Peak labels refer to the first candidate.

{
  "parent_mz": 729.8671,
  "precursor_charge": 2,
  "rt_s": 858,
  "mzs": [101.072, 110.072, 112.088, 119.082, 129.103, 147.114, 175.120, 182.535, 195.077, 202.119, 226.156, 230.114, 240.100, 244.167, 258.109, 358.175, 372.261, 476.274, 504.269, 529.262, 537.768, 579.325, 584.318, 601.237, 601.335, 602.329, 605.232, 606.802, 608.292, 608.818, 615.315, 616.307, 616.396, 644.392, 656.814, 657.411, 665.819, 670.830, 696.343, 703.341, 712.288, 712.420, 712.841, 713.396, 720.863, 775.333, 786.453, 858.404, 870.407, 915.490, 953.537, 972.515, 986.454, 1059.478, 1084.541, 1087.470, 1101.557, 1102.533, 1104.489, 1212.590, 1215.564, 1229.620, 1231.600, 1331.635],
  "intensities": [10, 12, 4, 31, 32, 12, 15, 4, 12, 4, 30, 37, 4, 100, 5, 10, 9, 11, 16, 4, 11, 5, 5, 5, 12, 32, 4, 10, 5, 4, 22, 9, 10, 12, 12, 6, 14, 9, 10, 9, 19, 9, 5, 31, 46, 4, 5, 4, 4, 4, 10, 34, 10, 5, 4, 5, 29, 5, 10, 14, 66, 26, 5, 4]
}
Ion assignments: 147.114 y(1), 244.167 y(2), 372.261 y(3), 657.411 y(5), 786.453 y(6), 915.490 y(7), 972.515 y(8), 1101.557 y(9), 1229.620 y(10), 615.315 y(10)++, 230.114 b(2), 358.175 b(3), 1087.470 b(9), 1215.564 b(10), 608.292 b(10)++, 656.814 b(11)++, 129.103 y(1)-H2O, 226.156 y(2)-H2O, 1084.541 y(9)-NH3, 1212.590 y(10)-NH3, 606.802 y(10)-NH3++, 670.830 y(11)-NH3++, 202.119 a(2), 1059.478 a(9), 720.863 prec-H2O++, 240.100 internal-QE-H2O, 258.109 internal-QE, 101.072 imm. Q, 112.088 imm. R-NH3
Top hit: TQQEGEEREKPK, firm
Modifications: none | Explained intensity: 60% | Cleavages seen: 9 of 11 | Protein's organism: Homo sapiens | Precursor neutral mass: 1457.720 Da | Order not fixed by the main ion series: T1-Q2, R8-E9

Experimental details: Species of origin: Homo sapiens. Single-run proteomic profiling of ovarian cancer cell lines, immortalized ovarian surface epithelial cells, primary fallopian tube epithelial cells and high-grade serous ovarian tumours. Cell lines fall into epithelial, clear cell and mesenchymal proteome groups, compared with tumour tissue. The sample: material: cell line; strain: A2780. The sample was digested using trypsin. Ions fragmented via HCD.